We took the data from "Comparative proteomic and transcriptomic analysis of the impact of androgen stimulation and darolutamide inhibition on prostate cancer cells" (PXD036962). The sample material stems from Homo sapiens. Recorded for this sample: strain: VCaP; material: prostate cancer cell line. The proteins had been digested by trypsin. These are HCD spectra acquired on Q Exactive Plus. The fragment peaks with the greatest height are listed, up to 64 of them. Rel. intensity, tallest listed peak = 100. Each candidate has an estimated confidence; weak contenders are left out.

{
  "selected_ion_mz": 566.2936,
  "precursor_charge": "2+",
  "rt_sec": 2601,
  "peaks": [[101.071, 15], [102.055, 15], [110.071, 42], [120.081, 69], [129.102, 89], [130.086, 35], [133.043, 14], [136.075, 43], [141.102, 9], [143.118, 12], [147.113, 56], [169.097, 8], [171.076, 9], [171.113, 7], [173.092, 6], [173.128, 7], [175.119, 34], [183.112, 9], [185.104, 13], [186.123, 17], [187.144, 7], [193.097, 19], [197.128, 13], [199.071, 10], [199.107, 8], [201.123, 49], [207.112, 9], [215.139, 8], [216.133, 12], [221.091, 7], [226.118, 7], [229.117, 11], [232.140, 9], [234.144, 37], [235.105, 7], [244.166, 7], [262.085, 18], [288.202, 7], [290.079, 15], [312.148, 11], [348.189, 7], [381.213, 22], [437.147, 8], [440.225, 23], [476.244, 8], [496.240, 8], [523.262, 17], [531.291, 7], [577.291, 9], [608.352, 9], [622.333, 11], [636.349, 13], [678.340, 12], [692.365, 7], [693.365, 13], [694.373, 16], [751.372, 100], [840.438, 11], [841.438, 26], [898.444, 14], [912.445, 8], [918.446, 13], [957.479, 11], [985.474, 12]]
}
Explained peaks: 120.08 (Imm-F), 129.10 (y1-H2O), 130.09 (y1-NH3), 147.11 (y1), 185.10 (b1), 216.13 (y2-H2O), 234.14 (y2), 381.21 (y3), 440.23 (b4), 496.24 (y4), 608.35 (a6), 636.35 (b6), 692.37 (y6), 751.37 (b7), 898.44 (b8), 957.48 (a9), 985.47 (b9)
Possible sequences: {"(fo)-RPSAPVDFSK": 0.70}
Observed mass: 1130.573 Da